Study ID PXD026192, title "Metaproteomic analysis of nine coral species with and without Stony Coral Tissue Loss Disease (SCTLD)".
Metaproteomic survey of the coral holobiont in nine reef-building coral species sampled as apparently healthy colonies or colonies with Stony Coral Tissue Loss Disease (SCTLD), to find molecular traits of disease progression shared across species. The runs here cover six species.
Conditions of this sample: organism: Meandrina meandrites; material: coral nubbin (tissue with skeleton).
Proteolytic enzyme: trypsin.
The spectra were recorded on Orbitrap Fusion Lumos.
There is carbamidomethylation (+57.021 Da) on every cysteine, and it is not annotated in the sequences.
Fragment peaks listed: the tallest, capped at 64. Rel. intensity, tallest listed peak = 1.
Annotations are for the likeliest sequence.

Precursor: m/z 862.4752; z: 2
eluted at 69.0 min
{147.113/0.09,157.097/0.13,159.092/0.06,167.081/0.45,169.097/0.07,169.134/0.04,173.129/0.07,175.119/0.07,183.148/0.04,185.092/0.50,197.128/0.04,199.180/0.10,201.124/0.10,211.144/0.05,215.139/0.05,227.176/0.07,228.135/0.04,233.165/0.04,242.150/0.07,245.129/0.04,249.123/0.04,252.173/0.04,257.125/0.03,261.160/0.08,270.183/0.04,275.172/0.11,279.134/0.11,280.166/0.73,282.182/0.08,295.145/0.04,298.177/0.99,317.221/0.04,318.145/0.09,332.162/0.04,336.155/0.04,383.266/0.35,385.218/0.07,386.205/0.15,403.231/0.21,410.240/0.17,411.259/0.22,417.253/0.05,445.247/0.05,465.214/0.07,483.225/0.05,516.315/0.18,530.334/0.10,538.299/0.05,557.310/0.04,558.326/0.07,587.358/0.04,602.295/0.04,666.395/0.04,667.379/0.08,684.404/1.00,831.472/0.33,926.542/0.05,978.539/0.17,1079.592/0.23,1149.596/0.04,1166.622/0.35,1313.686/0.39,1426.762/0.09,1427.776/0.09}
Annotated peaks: 147.113: y(1)+; 275.172: y(3)+; 403.231: y(4)+; 516.315: y(5)+; 684.404: y(7)+; 831.472: y(8)+; 978.539: y(9)+; 1079.592: y(10)+; 1166.622: y(11)+; 1313.686: y(12)+; 1426.762: y(13)+; 185.092: b(2)+; 298.177: b(3)+; 411.259: b(4)+; 558.326: b(5)+; 201.124: y(2)-NH3+; 385.218: y(4)-H2O+; 386.205: y(4)-NH3+; 667.379: y(7)-NH3+; 1149.596: y(11)-NH3+; 167.081: b(2)-H2O+; 280.166: b(3)-H2O+; 157.097: a(2)+; 270.183: a(3)+; 383.266: a(4)+; 530.334: a(5)+; 169.097: int. PA; 199.180: int. LI-CO; 227.176: int. LI; 233.165: int. IF-CO; 242.150: int. LQ; 245.129: int. FP; 249.123: int. TF; 257.125: int. QGA; 261.160: int. IF; 282.182: int. PAL; 295.145: int. FF; 318.145: int. FST-H2O; 336.155: int. FST; 410.240: int. PALQ; 483.225: int. FSTF; 538.299: int. PALQGA; 1427.776: y(13)+ 13C
Peptide: PSLIFSTFFPALQGAK [0.99]
Modifications: none; Theoretical neutral mass: 1722.9345 Da; Share of listed intensity explained: 89%; Backbone bonds with an ion: 12 of 15; Neutral mass: 1722.936 Da; Order not shown by the fragments: P1-S2, P10-A11, G14-A15